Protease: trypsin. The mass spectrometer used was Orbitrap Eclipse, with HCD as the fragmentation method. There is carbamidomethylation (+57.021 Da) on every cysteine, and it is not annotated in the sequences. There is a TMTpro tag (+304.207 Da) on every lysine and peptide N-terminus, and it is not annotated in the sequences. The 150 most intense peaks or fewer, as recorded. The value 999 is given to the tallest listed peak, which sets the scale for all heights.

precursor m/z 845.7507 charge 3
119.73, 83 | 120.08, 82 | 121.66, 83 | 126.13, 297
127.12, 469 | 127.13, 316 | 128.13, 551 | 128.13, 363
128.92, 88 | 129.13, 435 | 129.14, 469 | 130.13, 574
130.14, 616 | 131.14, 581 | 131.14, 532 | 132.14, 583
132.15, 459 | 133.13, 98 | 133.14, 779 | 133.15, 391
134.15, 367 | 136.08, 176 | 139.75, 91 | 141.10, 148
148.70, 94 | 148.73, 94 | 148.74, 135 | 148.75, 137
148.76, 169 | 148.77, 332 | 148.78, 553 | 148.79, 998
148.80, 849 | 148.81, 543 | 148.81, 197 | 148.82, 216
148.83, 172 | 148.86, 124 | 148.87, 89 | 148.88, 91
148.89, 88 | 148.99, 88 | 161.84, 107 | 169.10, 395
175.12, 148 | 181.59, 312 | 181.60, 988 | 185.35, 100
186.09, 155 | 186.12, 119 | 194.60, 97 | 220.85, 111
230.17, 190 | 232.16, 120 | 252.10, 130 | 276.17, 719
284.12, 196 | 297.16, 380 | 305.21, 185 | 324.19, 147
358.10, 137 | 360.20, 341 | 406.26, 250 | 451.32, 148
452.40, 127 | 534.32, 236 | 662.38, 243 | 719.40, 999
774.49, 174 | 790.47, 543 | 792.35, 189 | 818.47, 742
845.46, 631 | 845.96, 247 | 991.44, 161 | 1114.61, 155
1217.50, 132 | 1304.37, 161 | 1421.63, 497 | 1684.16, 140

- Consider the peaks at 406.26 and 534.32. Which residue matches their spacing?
  Gap of 128.06 observed, consistent with residue mass 128.06 for glutamine (Q).

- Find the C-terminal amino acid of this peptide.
  R, that is, arginine.

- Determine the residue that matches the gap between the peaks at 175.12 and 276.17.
  A gap of 101.05 fits threonine (T), residue mass 101.05.

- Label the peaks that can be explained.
  175.12 y1 +R | 276.17 y2 +T | 792.35 y7 | 991.44 y9 +QA | 1421.63 y13 | 406.26 b1 +T | 534.32 b2 +Q | 662.38 b3 +Q | 719.40 b4 +G | 818.47 b5 +V | 1114.61 b8 +PAQ | 790.47 a5 | 284.12 internal PAD | 297.16 internal PAQ | 120.08 imm F | 305.21 tag ion | 126.13 tag reporter | 127.12 tag reporter | 127.13 tag reporter | 128.13 tag reporter | 128.13 tag reporter | 129.13 tag reporter | 129.14 tag reporter | 130.13 tag reporter | 130.14 tag reporter | 131.14 tag reporter | 131.14 tag reporter | 132.14 tag reporter | 132.15 tag reporter | 133.14 tag reporter | 133.15 tag reporter | 134.15 tag reporter

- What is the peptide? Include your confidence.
  1. TQQGVPAQPADFQANAESDTR | 99%

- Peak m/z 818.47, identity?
  m/z 818.47 = b5; the first 5 residues (TQQGV), charge 1+.

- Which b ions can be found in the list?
  b1, b2, b3, b4, b5 and b8.

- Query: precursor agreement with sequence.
  Computed m/z 845.7513, giving -0.8 ppm error.

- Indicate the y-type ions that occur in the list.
  y1, y2, y7, y9 and y13.